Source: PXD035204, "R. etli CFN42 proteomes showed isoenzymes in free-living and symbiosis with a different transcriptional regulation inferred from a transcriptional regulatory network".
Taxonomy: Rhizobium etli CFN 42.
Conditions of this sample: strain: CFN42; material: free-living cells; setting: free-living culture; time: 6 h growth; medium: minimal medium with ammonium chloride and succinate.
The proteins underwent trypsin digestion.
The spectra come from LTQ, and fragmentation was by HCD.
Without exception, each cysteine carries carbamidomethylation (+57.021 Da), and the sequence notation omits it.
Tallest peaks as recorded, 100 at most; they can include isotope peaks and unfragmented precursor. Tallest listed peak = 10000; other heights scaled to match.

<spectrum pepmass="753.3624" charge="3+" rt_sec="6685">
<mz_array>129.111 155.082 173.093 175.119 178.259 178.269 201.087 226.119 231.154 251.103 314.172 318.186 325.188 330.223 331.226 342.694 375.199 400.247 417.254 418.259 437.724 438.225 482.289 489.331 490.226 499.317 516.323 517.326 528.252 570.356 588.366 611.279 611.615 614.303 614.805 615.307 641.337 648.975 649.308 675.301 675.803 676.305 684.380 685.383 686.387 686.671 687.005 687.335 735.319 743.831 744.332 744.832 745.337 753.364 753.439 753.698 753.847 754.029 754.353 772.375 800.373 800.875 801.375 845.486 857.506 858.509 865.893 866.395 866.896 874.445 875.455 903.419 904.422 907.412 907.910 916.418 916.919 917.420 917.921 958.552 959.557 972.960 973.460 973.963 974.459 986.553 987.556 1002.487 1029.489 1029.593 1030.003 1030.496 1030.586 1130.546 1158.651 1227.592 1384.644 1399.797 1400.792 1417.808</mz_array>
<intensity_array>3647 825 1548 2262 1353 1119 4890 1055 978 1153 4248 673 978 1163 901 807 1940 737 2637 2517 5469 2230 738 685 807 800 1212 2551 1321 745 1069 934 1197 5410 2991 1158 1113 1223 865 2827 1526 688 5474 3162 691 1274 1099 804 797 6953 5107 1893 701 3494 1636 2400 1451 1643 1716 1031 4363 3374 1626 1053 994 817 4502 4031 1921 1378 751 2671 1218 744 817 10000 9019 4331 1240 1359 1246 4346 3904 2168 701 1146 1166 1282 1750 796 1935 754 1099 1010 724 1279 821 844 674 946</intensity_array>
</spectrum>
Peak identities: 175.119 = y1 +R; 375.199 = y3 +AE; 490.226 = y4 +D; 874.445 = y7 +LRD; 437.724 = y7^2; 675.301 = y12^2; 743.831 = y13^2 +H; 800.373 = y14^2 +I; 865.893 = y15^2 +M; 916.418 = y16^2 +T; 972.960 = y17^2 +L; 648.975 = y17^3; 686.671 = y18^3 +L; 201.087 = b2 +AE; 314.172 = b3 +L; 1384.644 = b13; 735.319 = y13-17^2; 907.412 = y16-18^2; 641.337 = b6-18; 173.093 = a2; 753.364 = parent^3; 438.225 = y7^2 13C; 649.308 = y17^3 13C; 675.803 = y12^2 13C; 676.305 = y12^2 13C2; 687.005 = y18^3 13C; 687.335 = y18^3 13C2; 744.332 = y13^2 13C; 744.832 = y13^2 13C2; 745.337 = y13^2 13C3; 753.698 = parent^3 13C; 754.029 = parent^3 13C2; 800.875 = y14^2 13C; 801.375 = y14^2 13C2; 866.395 = y15^2 13C; 866.896 = y15^2 13C2; 875.455 = y7 13C; 907.910 = y16-18^2 13C; 916.919 = y16^2 13C; 917.420 = y16^2 13C2; 917.921 = y16^2 13C3; 973.460 = y17^2 13C; 973.963 = y17^2 13C2; 974.459 = y17^2 13C3
Putative IDs:
1) AELLTMIHSSGEDLRDDAER - 0.99
Modified residues: none
Formula: C92H152N28O36S
Error: +0.4 ppm
Intensity explained: 59%
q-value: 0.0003
Source protein: Uncharacterized protein (RHE_CH00233, Q2KDM9)
Location: 219-238
Precursor neutral mass: 2257.065 Da